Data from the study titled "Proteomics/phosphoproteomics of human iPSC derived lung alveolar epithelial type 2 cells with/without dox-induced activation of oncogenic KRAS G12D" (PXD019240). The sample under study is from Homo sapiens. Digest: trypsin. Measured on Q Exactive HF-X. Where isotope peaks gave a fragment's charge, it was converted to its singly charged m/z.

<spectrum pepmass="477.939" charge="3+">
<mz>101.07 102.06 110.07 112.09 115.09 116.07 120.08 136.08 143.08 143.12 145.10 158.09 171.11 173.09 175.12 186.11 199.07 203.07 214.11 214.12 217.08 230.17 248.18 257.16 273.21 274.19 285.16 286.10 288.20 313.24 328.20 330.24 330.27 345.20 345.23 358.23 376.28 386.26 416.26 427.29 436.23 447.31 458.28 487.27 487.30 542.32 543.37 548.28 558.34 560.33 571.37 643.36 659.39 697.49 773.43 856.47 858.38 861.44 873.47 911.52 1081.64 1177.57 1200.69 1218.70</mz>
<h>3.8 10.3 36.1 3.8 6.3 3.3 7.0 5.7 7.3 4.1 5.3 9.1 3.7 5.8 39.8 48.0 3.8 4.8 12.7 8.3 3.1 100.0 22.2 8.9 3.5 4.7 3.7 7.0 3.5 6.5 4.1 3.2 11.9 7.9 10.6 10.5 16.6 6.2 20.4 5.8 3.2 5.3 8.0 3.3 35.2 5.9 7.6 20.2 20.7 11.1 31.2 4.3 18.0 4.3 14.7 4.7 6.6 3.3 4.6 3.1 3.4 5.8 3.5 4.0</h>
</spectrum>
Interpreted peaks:
imm(R-NH3): 112.09
y1-NH3: 158.09
y1: 175.12
AAA internal: 214.12
cleaved tag: 230.17
y2-NH3: 257.16
y2: 274.19
AAAA internal: 285.16
y3-NH3: 328.20
y3: 345.23
y4: 416.26
y5: 487.30
a2: 543.37
y6: 558.34
b2: 571.37
y7: 659.39
b4: 773.43
b5-H2O: 856.47
y9: 861.44
Interpretation: [TMT6plex]-LK[Succinyl]SDTAAAAVR [90%]
Modifications: a TMT 6/10/11-plex tag on the N-terminus and succinylation on K2
Chemical formula: C58[13C]4H107N16[15N]O21
Calculated mass: 1430.7932 Da
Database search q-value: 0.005
From protein: Ubiquitin-like modifier-activating enzyme 1 (UBA1, P22314)
Location: 527-537
Observed mass: 1430.795 Da
Order taken from the database: L1-K2, S3-D4